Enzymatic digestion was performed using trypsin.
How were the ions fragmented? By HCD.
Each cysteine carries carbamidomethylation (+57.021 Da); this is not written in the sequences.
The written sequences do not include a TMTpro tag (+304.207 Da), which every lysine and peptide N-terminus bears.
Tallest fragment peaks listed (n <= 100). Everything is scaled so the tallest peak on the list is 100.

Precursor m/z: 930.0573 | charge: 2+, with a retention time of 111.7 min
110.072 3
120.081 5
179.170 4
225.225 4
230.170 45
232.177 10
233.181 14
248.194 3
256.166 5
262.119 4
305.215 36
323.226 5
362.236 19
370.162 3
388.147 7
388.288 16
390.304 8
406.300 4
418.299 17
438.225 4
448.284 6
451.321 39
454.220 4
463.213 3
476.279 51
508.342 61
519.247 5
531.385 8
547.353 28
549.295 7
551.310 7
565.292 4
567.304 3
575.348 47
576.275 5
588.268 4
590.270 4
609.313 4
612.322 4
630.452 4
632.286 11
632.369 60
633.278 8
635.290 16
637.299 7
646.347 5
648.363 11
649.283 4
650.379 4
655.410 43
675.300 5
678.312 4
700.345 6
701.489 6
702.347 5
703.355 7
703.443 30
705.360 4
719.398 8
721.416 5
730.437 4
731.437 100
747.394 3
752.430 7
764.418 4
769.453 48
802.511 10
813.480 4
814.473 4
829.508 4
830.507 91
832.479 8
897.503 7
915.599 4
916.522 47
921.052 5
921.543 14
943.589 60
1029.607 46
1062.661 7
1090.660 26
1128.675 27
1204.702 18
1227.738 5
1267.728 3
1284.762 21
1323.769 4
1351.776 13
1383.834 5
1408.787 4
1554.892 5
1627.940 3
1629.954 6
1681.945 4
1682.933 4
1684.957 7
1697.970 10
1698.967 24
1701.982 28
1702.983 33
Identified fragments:
451.321  y1 +K
508.342  y2 +G
655.410  y3 +F
769.453  y4 +N
916.522  y5 +F
1029.607  y6 +L
1128.675  y7 +V
1227.738  y8 +V
1284.762  y9 +G
1383.834  y10 +V
362.236  b1 +G
476.279  b2 +N
575.348  b3 +V
632.369  b4 +G
731.437  b5 +V
830.507  b6 +V
943.589  b7 +L
1090.660  b8 +F
1204.702  b9 +N
1351.776  b10 +F
1408.787  b11 +G
752.430  y4-NH3
1267.728  y9-NH3
813.480  b6-NH3
448.284  a2
547.353  a3
703.443  a5
802.511  a6
915.599  a7
1062.661  a8
1323.769  a10
921.052  p-H2O^2
921.543  p-NH3^2
256.166  VGV internal
262.119  FN internal
120.081  Imm-F
305.215  intact tag
What it could be:
- GNVGVVLFNFGK: 0.99
Calculated monoisotopic mass: 1858.0962 Da
Matched intensity: 67%
Bonds covered: 11 of 11
From protein: Deoxyuridine 5'-triphosphate nucleotidohydrolase, mitochondrial (DUT, P33316)
Position in protein: 195-206
Order not fixed by the main ion series: none